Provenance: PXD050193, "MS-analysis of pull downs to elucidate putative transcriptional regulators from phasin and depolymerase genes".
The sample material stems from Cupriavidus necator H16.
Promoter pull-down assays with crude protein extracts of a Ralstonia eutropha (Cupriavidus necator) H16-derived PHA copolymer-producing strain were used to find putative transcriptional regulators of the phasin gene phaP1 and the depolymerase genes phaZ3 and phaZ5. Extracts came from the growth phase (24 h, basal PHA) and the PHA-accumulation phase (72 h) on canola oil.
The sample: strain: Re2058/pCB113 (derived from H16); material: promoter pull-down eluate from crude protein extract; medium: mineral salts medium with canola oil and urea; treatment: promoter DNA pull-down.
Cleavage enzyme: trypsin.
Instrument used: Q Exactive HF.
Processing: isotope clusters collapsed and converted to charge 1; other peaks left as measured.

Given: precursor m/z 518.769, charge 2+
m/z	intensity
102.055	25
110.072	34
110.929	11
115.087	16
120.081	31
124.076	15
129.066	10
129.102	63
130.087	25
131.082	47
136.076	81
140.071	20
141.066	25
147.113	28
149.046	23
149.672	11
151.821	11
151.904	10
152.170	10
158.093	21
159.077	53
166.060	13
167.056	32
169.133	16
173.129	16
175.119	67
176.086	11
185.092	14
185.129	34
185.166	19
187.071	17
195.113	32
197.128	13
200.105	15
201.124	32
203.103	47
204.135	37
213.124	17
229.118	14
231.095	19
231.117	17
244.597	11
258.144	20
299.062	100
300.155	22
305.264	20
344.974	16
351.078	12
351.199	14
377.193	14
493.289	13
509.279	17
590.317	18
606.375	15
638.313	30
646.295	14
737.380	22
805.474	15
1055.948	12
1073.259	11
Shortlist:
#1 ADIVEASFGK (firm, 99%)
Chemical formula: C46H73N11O16
Theoretical neutral mass: 1035.5237 Da
Intensity explained: 26%
Cleavages seen: 7 of 9
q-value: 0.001
Protein match: GTP-binding protein (H16_A0193, Q0KF76)
Ions assigned: 102.055 (Imm-E), 120.081 (Imm-F), 129.102 (y1-H2O), 130.087 (y1-NH3), 147.113 (y1), 159.077 (a2), 187.071 (b2), 204.135 (y2), 300.155 (b3), 351.199 (y3), 509.279 (y5), 638.313 (y6), 737.380 (y7)